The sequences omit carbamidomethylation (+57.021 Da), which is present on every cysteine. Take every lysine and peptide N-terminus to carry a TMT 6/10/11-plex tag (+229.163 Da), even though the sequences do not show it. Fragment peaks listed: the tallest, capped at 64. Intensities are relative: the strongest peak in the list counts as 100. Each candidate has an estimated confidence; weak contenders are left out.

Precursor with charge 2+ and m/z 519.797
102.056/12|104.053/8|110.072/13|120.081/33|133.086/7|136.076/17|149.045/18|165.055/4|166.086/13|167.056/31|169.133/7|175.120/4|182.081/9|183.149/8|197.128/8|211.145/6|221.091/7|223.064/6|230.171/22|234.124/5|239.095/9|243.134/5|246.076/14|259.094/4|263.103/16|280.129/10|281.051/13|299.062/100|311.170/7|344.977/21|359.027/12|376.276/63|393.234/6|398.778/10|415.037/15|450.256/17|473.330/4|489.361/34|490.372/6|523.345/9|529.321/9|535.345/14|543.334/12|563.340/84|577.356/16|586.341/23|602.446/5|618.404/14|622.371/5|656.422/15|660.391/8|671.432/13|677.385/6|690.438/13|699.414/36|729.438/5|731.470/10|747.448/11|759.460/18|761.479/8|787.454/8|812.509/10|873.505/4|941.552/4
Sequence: YGLPVNF
Match probability: 0.99
Modifications: only the fixed ones
Formula: C48[13C]4H76N9[15N]O12
Calculated monoisotopic mass: 1037.5749 Da
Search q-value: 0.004
Interpreted peaks: 120.081 -> immonium F; 136.076 -> immonium Y; 166.086 -> y1; 230.171 -> tag ion; 263.103 -> y2-NH3; 280.129 -> y2; 311.170 -> int. PVN; 393.234 -> b1; 450.256 -> b2; 535.345 -> a3; 563.340 -> b3; 660.391 -> b4; 731.470 -> a5; 759.460 -> b5; 873.505 -> b6

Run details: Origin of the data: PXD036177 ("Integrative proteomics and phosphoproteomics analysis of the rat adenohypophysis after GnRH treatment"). Origin (species): Rattus norvegicus. The sample: material: adenohypophysis; multiplexed conditions: negative control and GnRH (gonadorelin) treated. The protein sample was treated with trypsin for digestion. The measurements used Q Exactive HF as the mass spectrometer and HCD for fragmentation.